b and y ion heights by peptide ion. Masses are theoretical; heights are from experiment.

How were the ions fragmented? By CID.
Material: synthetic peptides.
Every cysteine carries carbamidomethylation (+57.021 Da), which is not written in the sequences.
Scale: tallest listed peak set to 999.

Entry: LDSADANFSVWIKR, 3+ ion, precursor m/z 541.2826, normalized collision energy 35
175.1190 10 y1
229.1183 120 b2
316.1503 10 b3
351.2265 10 y5(2+)
394.7425 10 y6(2+)
416.2980 30 y3
502.2144 10 b5
525.2982 40 y8(2+)
560.8167 110 y9(2+)
618.3302 350 y10(2+)
653.8488 110 y11(2+)
697.3647 999 y12(2+)
754.8782 190 y13(2+)

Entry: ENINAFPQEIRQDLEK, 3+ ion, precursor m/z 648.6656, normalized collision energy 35
244.0928 30 b2
357.1768 20 b3
471.2198 10 b4
515.7800 10 y8(2+)
542.2569 20 b5
579.8093 30 y9(2+)
628.3357 649 y10(2+)
632.3250 20 y5
689.3253 10 b6
701.8699 999 y11(2+)
737.3884 280 y12(2+)
778.3786 20 b13(2+)
786.3781 50 b7
794.4099 799 y13(2+)
850.9520 230 y14(2+)
899.4420 20 b15(2+)
907.9734 30 y15(2+)

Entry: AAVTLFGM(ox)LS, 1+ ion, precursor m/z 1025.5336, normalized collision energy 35
456.2816 20 b5
570.2592 150 y5
603.3501 90 b6
660.3715 50 b7
683.3433 100 y6
784.3909 170 y7
807.4069 340 b8
883.4594 60 y8
920.4910 999 b9

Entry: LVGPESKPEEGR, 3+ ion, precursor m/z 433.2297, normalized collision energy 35
213.1598 70 b2
401.7063 20 y7(2+)
514.7540 50 y9(2+)
543.2647 999 y10(2+)
592.7990 30 y11(2+)

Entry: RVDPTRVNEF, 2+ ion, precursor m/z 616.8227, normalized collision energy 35
256.1768 30 b2
363.2063 20 b6(2+)
371.2037 769 b3
469.7620 30 b8(2+)
534.2833 220 b9(2+)
538.7722 30 y9(2+)
569.3042 10 b5
862.4418 999 y7
938.5167 20 b8
977.4687 20 y8
1076.5371 10 y9

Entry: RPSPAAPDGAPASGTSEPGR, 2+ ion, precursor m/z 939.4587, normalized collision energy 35
329.1932 140 y3
509.2831 10 b5
580.3202 40 b6
703.3369 30 y7
720.8393 30 y16(2+)
775.3657 130 b17(2+)
790.3690 10 y8
792.3999 899 b8
849.4213 20 b9
861.4061 10 y9
920.4584 50 b10
958.4589 40 y10
1086.5175 999 y12
1088.5483 40 b12
1175.5803 20 b13
1232.6018 10 b14
1298.5972 40 y14
1369.6343 20 y15
1420.6815 10 b16
1537.7241 30 y17
1549.7241 220 b17
1624.7561 50 y18
1703.7983 10 b19
1721.8090 40 y19

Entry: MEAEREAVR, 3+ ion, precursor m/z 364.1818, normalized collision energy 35
261.0904 180 b2
315.6877 30 y5(2+)
332.1275 10 b3
380.2090 50 y6(2+)
415.7276 999 y7(2+)
480.2489 929 y8(2+)

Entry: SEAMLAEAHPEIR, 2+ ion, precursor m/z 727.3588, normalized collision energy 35
217.0819 30 b2
288.1190 390 b3
417.2456 30 y3
419.1595 60 b4
426.2221 20 y7(2+)
461.7407 40 y8(2+)
470.7133 10 b9(2+)
514.2984 999 y4
518.2827 90 y9(2+)
532.2435 60 b5
583.8030 130 y10(2+)
603.2807 50 b6
619.3215 270 y11(2+)
640.3030 30 b12(2+)
651.3573 589 y5
683.8428 40 y12(2+)
722.3944 170 y6
732.3232 10 b7
803.3604 110 b8
851.4370 430 y7
922.4741 739 y8
940.4193 579 b9
1035.5582 240 y9
1037.4720 30 b10
1166.5986 200 y10
1237.6357 30 y11
1279.5988 60 b12

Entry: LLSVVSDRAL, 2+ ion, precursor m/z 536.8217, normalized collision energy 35
203.1390 30 y2
227.1754 250 b2
281.1532 50 y5(2+)
314.2074 80 b3
330.6874 20 y6(2+)
359.2401 60 y3
413.2758 110 b4
423.7376 100 y8(2+)
435.7558 110 b8(2+)
471.2744 230 b9(2+)
474.2671 220 y4
480.2797 40 y9(2+)
512.3442 180 b5
561.2991 769 y5
599.3763 60 b6
660.3675 799 y6
714.4033 40 b7
759.4359 150 y7
846.4680 999 y8
870.5043 130 b8
941.5414 150 b9
959.5520 20 y9

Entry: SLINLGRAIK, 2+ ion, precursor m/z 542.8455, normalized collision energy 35
201.1234 190 b2
260.1969 50 y2
314.2074 90 b3
329.2239 10 y6(2+)
331.2340 50 y3
377.7321 120 b7(2+)
386.2454 190 y7(2+)
413.2507 120 b8(2+)
428.2504 100 b4
442.7874 999 y8(2+)
469.7927 20 b9(2+)
487.3351 50 y4
499.3295 120 y9(2+)
544.3566 90 y5
598.3559 10 b6
657.4406 300 y6
754.4570 240 b7
771.4835 789 y7
825.4941 370 b8
884.5676 310 y8
938.5782 709 b9

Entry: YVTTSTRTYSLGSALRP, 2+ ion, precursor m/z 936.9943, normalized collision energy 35
456.2929 20 y4
482.2665 10 y9(2+)
543.3250 20 y5
552.2664 10 b5
600.3464 90 y6
610.8409 10 y11(2+)
661.3647 30 y12(2+)
709.3515 10 b13(2+)
713.4304 50 y7
755.4046 40 y14(2+)
800.4625 70 y8
801.4121 20 b15(2+)
805.9285 70 y15(2+)
809.4152 100 b7
855.4626 20 y16(2+)
879.4626 999 b16(2+)
910.4629 50 b8
963.5258 90 y9
1064.5735 190 y10
1073.5262 40 b9
1160.5582 40 b10
1273.6423 60 b11
1330.6637 20 b12
1417.6958 40 b13
1488.7329 60 b14
1601.8170 50 b15